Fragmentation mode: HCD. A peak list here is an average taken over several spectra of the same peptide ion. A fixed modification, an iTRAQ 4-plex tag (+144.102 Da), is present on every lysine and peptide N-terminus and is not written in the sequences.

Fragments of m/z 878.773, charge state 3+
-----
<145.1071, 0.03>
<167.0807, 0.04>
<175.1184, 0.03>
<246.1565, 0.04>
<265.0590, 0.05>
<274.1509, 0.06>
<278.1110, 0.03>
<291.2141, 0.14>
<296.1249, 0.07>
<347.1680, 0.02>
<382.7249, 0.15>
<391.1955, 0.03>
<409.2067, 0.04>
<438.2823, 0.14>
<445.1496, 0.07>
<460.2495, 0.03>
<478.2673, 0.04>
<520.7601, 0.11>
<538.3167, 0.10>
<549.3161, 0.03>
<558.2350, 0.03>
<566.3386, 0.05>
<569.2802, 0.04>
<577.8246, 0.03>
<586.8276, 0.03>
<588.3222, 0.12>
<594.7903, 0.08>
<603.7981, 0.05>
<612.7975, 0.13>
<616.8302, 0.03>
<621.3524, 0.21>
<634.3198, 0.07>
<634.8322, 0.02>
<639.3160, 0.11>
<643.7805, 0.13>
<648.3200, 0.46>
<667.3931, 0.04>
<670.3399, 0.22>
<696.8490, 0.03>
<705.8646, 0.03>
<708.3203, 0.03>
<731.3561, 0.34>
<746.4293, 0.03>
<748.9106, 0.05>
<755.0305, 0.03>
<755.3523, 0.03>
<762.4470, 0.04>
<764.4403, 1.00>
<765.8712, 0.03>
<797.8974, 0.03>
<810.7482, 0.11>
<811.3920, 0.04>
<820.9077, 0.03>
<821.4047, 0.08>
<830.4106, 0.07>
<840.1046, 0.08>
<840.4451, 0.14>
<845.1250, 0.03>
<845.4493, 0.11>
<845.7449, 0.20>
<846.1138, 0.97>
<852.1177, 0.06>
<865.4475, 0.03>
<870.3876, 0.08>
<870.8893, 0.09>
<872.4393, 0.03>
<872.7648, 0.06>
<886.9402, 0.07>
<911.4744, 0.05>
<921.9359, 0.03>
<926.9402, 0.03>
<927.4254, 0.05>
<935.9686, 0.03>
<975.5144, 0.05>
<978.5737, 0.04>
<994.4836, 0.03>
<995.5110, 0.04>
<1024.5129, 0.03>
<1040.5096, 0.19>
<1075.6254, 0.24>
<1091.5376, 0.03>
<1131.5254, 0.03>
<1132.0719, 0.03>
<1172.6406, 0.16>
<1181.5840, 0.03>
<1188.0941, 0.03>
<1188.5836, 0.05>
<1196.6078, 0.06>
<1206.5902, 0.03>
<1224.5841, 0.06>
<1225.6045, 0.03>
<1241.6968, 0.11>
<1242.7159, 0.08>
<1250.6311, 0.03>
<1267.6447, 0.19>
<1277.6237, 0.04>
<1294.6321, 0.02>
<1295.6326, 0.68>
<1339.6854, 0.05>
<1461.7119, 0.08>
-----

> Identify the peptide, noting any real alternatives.
1. EASRPPEEPSAPS(+79.97)PTLPTQFK, probability 99%

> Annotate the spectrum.
- cleaved tag, 145.1071
- a1+, 246.1565
- PS(+79.97) internal, 265.0590
- b1+, 274.1509
- y1+, 291.2141
- y5++, 382.7249
- y2+, 438.2823
- b8++, 520.7601
- y8++, 538.3167
- y3-NH3+, 549.3161
- y3+, 566.3386
- b9++, 569.2802
- b4+, 588.3222
- b10-H2O++, 603.7981
- b10++, 612.7975
- y10-H3PO4++, 621.3524
- b11-H2O++, 639.3160
- b11++, 648.3200
- y4+, 667.3931
- y10++, 670.3399
- b12++, 696.8490
- y11++, 705.8646
- b13-H3PO4++, 731.3561
- y5-H2O+, 746.4293
- y13-H3PO4++, 748.9106
- y5+, 764.4403
- y13++, 797.8974
- b15-H3PO4++, 830.4106
- p-H3PO4+++, 846.1138
- b15-H2O++, 870.3876
- b15-NH3++, 870.8893
- p-H2O+++, 872.7648
- b16-H3PO4++, 886.9402
- b7+, 911.4744
- y15++, 926.9402
- b16-NH3++, 927.4254
- y7+, 978.5737
- b8+, 1040.5096
- y8+, 1075.6254
- a10+, 1196.6078
- b10-H2O+, 1206.5902
- b10+, 1224.5841
- y9-NH3+, 1225.6045
- y10-H3PO4+, 1241.6968
- y10-H3PO4+ M+1, 1242.7159
- a11+, 1267.6447
- b11-H2O+, 1277.6237
- b11+, 1295.6326
- y10+, 1339.6854
- b13-H3PO4+, 1461.7119

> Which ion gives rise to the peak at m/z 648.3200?
m/z 648.3200 is due to b11++, that is, the first 11 residues (EASRPPEEPSA), charge 2+.